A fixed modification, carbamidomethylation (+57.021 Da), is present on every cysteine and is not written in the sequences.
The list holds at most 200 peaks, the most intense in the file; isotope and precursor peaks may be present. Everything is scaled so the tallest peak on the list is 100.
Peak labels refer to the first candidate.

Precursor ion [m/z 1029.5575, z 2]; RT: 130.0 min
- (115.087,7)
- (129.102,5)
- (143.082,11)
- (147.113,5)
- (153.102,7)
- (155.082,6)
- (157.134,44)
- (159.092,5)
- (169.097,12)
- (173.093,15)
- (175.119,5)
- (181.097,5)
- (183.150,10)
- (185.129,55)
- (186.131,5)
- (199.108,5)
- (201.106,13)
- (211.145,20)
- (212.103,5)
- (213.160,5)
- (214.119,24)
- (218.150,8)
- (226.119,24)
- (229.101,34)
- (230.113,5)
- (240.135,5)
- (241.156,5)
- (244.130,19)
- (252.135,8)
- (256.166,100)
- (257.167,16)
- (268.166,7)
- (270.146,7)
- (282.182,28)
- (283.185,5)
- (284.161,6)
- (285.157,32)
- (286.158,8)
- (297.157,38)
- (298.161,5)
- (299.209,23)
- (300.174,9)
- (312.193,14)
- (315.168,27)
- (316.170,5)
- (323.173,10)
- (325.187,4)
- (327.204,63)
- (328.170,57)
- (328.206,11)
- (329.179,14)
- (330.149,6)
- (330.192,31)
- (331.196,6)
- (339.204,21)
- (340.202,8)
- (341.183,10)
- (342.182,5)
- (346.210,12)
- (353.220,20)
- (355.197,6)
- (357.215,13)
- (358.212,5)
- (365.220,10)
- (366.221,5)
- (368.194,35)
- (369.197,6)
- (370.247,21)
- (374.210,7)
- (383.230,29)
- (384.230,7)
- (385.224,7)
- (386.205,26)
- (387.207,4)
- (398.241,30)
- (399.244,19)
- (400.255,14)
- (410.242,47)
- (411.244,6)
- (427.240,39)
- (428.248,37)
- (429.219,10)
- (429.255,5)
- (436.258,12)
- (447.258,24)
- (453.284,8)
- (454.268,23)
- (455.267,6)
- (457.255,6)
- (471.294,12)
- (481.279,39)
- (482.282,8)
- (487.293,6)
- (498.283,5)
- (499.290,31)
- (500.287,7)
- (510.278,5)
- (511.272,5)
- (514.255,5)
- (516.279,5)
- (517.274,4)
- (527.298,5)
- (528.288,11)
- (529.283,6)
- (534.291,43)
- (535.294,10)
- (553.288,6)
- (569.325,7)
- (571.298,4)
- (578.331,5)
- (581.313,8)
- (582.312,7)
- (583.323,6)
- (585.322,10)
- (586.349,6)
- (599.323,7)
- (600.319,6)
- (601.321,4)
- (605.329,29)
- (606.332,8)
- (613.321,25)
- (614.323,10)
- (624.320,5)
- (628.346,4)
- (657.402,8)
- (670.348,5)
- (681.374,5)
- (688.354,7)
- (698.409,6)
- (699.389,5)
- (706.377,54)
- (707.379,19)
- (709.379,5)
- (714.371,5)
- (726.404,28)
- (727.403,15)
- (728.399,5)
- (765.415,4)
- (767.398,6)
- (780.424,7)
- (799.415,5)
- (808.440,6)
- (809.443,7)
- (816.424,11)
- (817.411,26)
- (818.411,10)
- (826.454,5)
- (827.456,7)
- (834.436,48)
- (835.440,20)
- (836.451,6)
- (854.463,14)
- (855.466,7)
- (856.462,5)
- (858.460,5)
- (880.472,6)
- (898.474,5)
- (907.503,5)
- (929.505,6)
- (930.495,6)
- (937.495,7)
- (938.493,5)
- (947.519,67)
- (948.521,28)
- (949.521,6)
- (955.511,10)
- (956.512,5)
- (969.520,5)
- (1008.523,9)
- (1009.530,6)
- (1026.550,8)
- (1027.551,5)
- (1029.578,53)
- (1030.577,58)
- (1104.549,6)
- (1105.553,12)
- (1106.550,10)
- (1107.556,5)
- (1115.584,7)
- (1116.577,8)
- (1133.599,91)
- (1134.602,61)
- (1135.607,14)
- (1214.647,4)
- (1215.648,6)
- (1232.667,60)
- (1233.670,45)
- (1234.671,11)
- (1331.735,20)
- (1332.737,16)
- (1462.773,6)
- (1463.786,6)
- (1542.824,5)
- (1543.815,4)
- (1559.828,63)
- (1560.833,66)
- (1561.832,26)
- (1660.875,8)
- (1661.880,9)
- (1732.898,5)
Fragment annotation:
115.087,int. AA-CO
129.102,y(1)-H2O
143.082,int. AA
147.113,y(1)
155.082,int. AT-H2O
157.134,a(2)
159.092,W immonium
173.093,int. AT
181.097,int. TP-H2O
185.129,b(2)
186.131,b(2) isotope
199.108,int. TP
201.106,int. PM-CO
212.103,int. QT-H2O
214.119,int. AAA
218.150,y(2)
226.119,int. AAT-H2O
229.101,int. PM
230.113,int. QT
244.130,int. AAT
252.135,int. ATP-H2O
256.166,b(3)
257.167,b(3) isotope
270.146,int. ATP
286.158,int. VW
299.209,a(4)
300.174,int. WL
315.168,int. AAAT
316.170,int. AAAT isotope
327.204,b(4)
328.170,int. PMV
328.206,b(4) isotope
330.149,int. TPM
341.183,int. AATP
346.210,y(3)
370.247,a(5)
385.224,int. VVW
398.241,b(5)
399.244,int. VWL
427.240,int. PMVV
429.219,int. TPMV
447.258,y(4)
471.294,a(6)
481.279,b(6)-H2O
482.282,b(6)-H2O isotope
499.290,b(6)
516.279,y(5)-H2O
527.298,int. VWLQ
534.291,y(5)
535.294,y(5) isotope
578.331,b(7)-H2O
605.329,y(6)
606.332,y(6) isotope
613.321,int. PMVVW
614.323,int. PMVVW isotope
706.377,y(7)
707.379,y(7) isotope
709.379,b(8)-H2O
726.404,int. PMVVWL
727.403,int. PMVVWL isotope
780.424,y(14) 2+
808.440,b(9)-H2O
816.424,y(8)-H2O
817.411,y(8)-NH3
818.411,y(8)-NH3 isotope
826.454,b(9)
834.436,y(8)
835.440,y(8) isotope
907.503,b(10)-H2O
929.505,y(9)-H2O
930.495,y(9)-NH3
937.495,y(18) 2+
947.519,y(9)
948.521,y(9) isotope
949.521,y(9) 2nd isotope
1115.584,y(10)-H2O
1116.577,y(10)-NH3
1133.599,y(10)
1134.602,y(10) isotope
1135.607,y(10) 2nd isotope
1214.647,y(11)-H2O
1215.648,y(11)-NH3
1232.667,y(11)
1233.670,y(11) isotope
1234.671,y(11) 2nd isotope
1331.735,y(12)
1332.737,y(12) isotope
1462.773,y(13)
1463.786,y(13) isotope
1559.828,y(14)
1560.833,y(14) isotope
1561.832,y(14) 2nd isotope
1660.875,y(15)
1661.880,y(15) isotope
Best candidate: ALAAATPMVVWLQTASTQAK
Match probability: 0.99
Modifications: none
Elemental formula: C92H152N24O27S
Calculated mass: 2057.0979 Da
Share of listed intensity explained: 64%
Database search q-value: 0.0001
Source protein: PPE family immunomodulator PPE68 (PPE68, P9WHW9)
Species: Mycobacterium tuberculosis
Residues the ladder does not order: A1-L2

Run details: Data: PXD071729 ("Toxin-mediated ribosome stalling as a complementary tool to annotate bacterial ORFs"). The sample originates from Mycobacterium tuberculosis H37Rv. Proteolytic enzyme: trypsin. Instrument | Orbitrap Eclipse.